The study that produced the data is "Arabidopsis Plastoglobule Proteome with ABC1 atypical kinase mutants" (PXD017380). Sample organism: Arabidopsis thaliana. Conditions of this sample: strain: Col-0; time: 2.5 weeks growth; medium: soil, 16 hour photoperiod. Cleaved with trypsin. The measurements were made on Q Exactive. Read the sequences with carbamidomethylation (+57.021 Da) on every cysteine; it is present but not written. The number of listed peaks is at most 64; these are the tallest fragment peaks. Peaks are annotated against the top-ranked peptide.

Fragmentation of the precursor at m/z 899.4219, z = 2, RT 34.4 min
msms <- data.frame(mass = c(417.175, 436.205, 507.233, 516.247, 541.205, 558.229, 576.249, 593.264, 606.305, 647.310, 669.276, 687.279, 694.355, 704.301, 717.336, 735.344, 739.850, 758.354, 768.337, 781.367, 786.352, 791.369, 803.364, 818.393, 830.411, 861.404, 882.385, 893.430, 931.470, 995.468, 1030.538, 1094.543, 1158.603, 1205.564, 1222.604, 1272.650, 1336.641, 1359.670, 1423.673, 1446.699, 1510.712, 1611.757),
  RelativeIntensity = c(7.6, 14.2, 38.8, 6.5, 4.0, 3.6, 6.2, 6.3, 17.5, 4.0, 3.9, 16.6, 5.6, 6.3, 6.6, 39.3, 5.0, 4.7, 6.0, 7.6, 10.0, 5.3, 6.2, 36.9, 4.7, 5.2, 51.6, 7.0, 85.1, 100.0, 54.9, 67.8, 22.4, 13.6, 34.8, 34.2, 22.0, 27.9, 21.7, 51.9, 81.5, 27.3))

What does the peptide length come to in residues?
It contains 15 residues.

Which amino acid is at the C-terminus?
Arginine, R.

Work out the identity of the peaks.
436.205 is y3, 507.233 is y4, 606.305 is y5, 735.344 is y6, 882.385 is y7, 995.468 is y8, 1094.543 is y9, 1222.604 is y10, 1336.641 is y11, 1423.673 is y12, 1510.712 is y13, 1611.757 is y14, 576.249 is b5, 704.301 is b6, 803.364 is b7, 717.336 is y6-H2O, 931.470 is y8-CH4SO, 1030.538 is y9-CH4SO, 1158.603 is y10-CH4SO, 1205.564 is y10-NH3, 1272.650 is y11-CH4SO, 1359.670 is y12-CH4SO, 1446.699 is y13-CH4SO, 558.229 is b5-H2O, 687.279 is b6-NH3, 786.352 is b7-NH3, 417.175 is int SSNQ

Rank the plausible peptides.
WTSSNQVLM(ox)EVACTR 0.99

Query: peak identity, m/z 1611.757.
It is y14 at m/z 1611.757: the last 14 residues (TSSNQVLMEVACTR), charge 1+.

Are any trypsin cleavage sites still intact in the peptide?
None present.

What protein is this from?
Annexin D1 (ANN1, Q9SYT0), residues 99 to 113.

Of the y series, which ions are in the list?
y3, y4, y5, y6, y7, y8, y9, y10, y11, y12, y13 and y14.